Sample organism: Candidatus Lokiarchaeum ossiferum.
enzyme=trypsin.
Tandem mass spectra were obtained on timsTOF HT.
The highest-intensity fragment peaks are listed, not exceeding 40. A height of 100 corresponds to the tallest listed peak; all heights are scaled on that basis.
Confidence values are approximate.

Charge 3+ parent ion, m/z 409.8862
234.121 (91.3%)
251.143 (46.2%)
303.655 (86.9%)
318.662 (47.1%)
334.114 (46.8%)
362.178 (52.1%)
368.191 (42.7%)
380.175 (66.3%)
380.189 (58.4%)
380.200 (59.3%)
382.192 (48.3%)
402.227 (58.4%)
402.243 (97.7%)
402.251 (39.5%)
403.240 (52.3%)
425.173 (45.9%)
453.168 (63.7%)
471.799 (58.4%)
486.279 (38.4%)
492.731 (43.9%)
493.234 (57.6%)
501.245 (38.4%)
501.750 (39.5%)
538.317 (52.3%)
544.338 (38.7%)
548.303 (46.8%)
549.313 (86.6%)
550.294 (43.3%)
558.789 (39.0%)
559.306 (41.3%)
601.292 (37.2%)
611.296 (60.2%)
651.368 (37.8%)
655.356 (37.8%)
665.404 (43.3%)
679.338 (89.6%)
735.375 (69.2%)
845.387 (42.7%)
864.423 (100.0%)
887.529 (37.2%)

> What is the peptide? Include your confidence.
IIHEGEFNLR
Probability correct: 99%

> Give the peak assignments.
internal-IHE-H2O	362.18
y6^2	368.19
internal-IHE	380.19
y3	402.24
internal-HEGE	453.17
y8-NH3^2	492.73
y8^2	501.25
y8^2 M+1	501.75
y4	549.31
b5	550.29
b6	679.34
y6	735.38
y7	864.42

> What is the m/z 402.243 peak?
The identity of the m/z 402.243 peak is y3: the last 3 residues (NLR), charge 1+.

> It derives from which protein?
Apea-like HEPN domain-containing protein (NEF87_004837, A0ABY6I0A3), residues 449 to 458.